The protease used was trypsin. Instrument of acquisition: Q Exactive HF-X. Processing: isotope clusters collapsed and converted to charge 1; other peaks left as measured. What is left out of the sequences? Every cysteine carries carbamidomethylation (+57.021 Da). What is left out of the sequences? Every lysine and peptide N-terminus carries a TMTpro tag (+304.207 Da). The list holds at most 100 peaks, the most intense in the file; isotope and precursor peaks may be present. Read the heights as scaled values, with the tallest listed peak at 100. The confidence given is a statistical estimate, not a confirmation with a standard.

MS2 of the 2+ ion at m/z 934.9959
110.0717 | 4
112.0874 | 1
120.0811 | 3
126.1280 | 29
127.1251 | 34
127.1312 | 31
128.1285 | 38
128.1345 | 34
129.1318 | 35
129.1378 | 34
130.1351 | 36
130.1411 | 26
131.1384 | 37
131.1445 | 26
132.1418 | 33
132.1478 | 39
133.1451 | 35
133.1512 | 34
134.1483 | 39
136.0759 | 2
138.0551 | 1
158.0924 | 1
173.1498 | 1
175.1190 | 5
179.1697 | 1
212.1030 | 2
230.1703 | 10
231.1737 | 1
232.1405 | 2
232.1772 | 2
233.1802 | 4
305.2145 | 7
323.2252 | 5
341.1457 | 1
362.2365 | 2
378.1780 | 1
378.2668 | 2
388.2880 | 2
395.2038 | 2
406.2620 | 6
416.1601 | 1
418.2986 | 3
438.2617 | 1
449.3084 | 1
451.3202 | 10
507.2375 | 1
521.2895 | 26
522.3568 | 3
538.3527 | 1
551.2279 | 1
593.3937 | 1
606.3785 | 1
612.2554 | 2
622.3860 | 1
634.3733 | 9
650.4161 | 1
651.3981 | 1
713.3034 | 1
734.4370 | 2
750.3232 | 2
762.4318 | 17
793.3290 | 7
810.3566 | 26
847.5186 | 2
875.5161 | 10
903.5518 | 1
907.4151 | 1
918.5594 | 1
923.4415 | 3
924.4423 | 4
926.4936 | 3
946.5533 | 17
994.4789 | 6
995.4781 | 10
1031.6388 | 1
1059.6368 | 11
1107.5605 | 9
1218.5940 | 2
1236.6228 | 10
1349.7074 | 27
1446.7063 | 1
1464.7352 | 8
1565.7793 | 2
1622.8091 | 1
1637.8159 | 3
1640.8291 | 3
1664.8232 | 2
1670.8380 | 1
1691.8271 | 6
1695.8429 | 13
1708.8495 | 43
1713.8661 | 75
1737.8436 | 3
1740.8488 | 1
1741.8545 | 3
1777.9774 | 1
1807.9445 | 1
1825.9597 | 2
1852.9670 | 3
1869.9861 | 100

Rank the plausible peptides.
TDIQIALPTGCYGR (confidence 0.99)

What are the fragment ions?
132.15 [tag reporter] | 134.15 [tag reporter] | 128.13 [tag reporter] | 131.14 [tag reporter] | 130.14 [tag reporter] | 133.15 [tag reporter] | 129.13 [tag reporter] | 133.15 [tag reporter] | 127.13 [tag reporter] | 129.14 [tag reporter] | 128.13 [tag reporter] | 132.14 [tag reporter] | 127.13 [tag reporter] | 126.13 [tag reporter] | 130.14 [tag reporter] | 810.36 [y_7] | 521.29 [b_2] | 131.14 [tag reporter] | 762.43 [b_4] | 946.55 [b_6] | 1059.64 [b_7] | 875.52 [b_5] | 1107.56 [y_10] | 634.37 [b_3] | 793.33 [y_7-17] | 305.21 [cleaved tag] | 994.48 [y_9] | 406.26 [b_1] | 175.12 [y_1] | 923.44 [y_8] | 1218.59 [y_11-17] | 612.26 [y_5] | 734.44 [a_4] | 847.52 [a_5] | 232.14 [y_2] | 395.20 [y_3] | 136.08 [Imm-Y] | 378.27 [a_1] | 416.16 [int PTGC] | 713.30 [y_6] | 378.18 [y_3-17] | 112.09 [Imm-R-17] | 606.38 [a_3] | 1446.71 [y_13-17] | 158.09 [y_1-17] | 1031.64 [a_7] | 918.56 [a_6]

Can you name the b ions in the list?
b1, b2, b3, b4, b5, b6 and b7.

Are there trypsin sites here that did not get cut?
There are none.

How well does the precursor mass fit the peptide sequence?
By calculation the m/z is 934.9966, which means an error of -0.8 ppm.